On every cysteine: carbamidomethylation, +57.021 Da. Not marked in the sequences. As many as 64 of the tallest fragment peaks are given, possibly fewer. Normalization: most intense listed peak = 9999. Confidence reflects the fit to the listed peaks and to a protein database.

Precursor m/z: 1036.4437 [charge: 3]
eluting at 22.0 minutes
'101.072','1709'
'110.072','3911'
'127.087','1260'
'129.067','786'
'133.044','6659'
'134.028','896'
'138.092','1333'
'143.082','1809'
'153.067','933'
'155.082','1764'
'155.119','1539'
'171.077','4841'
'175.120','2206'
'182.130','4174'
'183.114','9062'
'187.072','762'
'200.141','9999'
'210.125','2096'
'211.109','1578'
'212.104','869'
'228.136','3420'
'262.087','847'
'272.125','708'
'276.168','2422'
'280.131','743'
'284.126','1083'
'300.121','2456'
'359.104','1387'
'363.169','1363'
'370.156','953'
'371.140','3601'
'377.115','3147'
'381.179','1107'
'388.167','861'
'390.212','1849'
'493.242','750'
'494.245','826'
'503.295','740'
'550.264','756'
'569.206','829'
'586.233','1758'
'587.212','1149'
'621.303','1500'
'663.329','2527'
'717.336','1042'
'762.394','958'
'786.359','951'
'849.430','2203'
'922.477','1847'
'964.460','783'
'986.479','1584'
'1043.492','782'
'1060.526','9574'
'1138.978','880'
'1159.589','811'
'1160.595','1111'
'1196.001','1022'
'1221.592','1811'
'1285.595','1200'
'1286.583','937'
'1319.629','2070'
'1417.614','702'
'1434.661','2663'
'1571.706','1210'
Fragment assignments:
mz,ion
101.072,a1
110.072,imm H
133.044,imm C(cam)
175.120,y1
187.072,int. GQ(deam)
200.141,a2
210.125,b2-H2O
211.109,b2-NH3
212.104,int. PN
228.136,b2
262.087,int. CT
276.168,y2
359.104,int. CTD-H2O
370.156,b3-H2O
371.140,b3-NH3
377.115,int. CTD
388.167,b3
390.212,y3
503.295,y4
586.233,b5-H2O
587.212,b5-NH3
663.329,y5
762.394,y6
786.359,y13++
849.430,y7
1043.492,y9-NH3
1060.526,y9
1138.978,y19++
1159.589,y10
1160.595,y10 isotope
1196.001,y20++
1319.629,y11
1434.661,y12
1571.706,y13
Ranking:
1) QVCTDINECETGQ(deam)HN(deam)CVPNSVCINTR, 70%
2) QVCTDIN(deam)ECETGQHN(deam)CVPNSVCINTR, 20%
Species: Homo sapiens
Measured neutral mass: 3106.309 Da

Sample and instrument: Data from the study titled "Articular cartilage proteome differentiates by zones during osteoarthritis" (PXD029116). organism=Homo sapiens. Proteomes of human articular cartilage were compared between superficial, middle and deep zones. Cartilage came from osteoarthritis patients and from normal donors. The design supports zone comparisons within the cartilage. Proteins were cut into peptides with trypsin. Instrument of acquisition: Q Exactive.